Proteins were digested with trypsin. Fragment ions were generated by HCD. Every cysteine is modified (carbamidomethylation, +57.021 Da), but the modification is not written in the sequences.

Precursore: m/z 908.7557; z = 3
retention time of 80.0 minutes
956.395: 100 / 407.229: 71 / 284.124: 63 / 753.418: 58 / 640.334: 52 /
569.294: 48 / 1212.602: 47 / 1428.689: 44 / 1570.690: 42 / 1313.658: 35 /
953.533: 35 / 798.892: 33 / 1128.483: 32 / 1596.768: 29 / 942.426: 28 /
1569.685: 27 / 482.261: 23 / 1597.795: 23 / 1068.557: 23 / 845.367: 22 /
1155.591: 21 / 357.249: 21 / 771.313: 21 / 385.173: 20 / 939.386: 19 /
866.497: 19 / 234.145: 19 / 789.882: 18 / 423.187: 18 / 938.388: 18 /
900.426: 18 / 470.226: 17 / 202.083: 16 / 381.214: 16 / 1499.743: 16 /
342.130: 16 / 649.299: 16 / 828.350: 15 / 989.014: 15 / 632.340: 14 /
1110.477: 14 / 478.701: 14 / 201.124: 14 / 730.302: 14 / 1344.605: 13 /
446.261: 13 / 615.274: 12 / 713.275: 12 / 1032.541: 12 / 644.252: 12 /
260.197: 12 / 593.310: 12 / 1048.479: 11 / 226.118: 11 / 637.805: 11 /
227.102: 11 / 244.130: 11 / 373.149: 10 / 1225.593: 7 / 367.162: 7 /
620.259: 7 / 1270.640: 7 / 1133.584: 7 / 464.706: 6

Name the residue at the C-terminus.
Lysine, K.

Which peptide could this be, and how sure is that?
ATPEDKGEDGQPADTGSDSILASTFSK (almost certain, 98%)

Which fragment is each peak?
201.124 int. SI | 226.118 int. QP | 227.102 int. PE | 234.145 y2 | 244.130 int. DK | 284.124 int. PAD | 342.130 int. PED | 381.214 y3 | 385.173 int. PADT | 423.187 int. STFS | 470.226 int. PEDK | 482.261 y4 | 569.294 y5 | 640.334 y6 | 753.418 y7 | 789.882 y16-H2O++ | 798.892 y16++ | 866.497 y8 | 953.533 y9 | 1068.557 y10 | 1110.477 b11-H2O | 1128.483 b11 | 1155.591 y11 | 1212.602 y12 | 1313.658 y13 | 1428.689 y14 | 1569.685 b16 | 1570.690 b16 M+1 | 1596.768 y16